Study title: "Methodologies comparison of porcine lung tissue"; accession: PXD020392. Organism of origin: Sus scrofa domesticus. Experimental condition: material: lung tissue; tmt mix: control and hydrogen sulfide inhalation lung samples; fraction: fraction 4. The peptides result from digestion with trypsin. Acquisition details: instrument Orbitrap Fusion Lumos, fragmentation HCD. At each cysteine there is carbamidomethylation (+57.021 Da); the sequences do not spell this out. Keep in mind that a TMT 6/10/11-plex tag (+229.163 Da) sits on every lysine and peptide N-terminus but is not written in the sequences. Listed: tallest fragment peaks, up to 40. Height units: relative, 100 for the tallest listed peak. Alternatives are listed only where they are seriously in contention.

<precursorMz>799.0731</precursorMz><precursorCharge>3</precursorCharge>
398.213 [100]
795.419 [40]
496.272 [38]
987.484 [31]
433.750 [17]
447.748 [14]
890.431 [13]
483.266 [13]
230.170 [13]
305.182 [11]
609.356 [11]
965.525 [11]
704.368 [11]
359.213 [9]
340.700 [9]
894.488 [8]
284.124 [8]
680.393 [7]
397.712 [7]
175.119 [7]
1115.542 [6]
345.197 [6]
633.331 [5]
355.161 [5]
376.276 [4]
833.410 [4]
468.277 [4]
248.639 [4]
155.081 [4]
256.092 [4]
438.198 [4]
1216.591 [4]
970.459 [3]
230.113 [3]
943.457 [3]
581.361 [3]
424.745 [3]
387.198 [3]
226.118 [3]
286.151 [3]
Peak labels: {"y1 +R": 175.119, "y5": 633.331, "y6 +A": 704.368, "y7 +E": 833.410, "y8 +G": 890.431, "y9 +P": 987.484, "y11 +GA": 1115.542, "y12 +T": 1216.591, "b1 +E": 359.213, "b2 +H": 496.272, "b2(2+)": 248.639, "b3 +L": 609.356, "b3(2+)": 305.182, "b4 +A": 680.393, "b4(2+)": 340.700, "b5 +D": 795.419, "b5(2+)": 398.213, "b6 +V": 894.488, "b6(2+)": 447.748, "b7 +A": 965.525, "b7(2+)": 483.266, "y2-NH3": 286.151, "y3-NH3": 387.198, "y9-NH3": 970.459, "a2": 468.277, "a3": 581.361, "internal PG": 155.081, "internal GAP": 226.118, "internal TQ": 230.113, "internal PGE": 284.124, "internal APGE": 355.161, "cleaved tag": 230.170}
Best hit: EHLADVAVDTGAPGEATQTQR [confident, 99%]
Calculated monoisotopic mass: 2394.1978 Da; Mass error: -0.1 ppm; Explained intensity: 90%; Bonds covered: 15 of 20